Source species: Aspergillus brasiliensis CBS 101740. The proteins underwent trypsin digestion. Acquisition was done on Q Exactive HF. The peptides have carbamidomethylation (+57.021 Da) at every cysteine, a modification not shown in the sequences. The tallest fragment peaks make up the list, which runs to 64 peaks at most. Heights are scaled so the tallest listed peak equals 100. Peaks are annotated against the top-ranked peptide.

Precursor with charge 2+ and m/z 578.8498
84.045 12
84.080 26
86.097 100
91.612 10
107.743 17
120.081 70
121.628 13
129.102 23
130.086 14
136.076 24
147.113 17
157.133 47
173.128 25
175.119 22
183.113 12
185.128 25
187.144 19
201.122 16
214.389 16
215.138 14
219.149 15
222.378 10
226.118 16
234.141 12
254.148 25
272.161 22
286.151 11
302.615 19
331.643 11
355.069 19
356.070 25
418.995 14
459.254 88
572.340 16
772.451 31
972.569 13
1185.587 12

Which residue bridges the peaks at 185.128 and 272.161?
Taking the difference yields 87.033, in agreement with serine (S), residue mass 87.032.

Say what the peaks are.
84.05 is imm Q-NH3, 84.08 is imm K-NH3, 86.10 is imm L/I, 129.10 is y1-H2O, 130.09 is y1-NH3, 147.11 is y1, 157.13 is a2, 173.13 is int(LS-CO), 183.11 is int(LS-H2O), 185.13 is b2, 201.12 is int(LS), 226.12 is int(PQ), 234.14 is y2, 254.15 is b3-H2O, 272.16 is b3, 459.25 is y4, 572.34 is y5, 772.45 is y7, 972.57 is y9

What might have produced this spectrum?
ALSISLLPQSK [firm]

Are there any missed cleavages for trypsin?
No missed cleavages.

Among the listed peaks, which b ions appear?
b2 and b3.

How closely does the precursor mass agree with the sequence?
With a calculated m/z of 578.8504, the error comes to -1.1 ppm.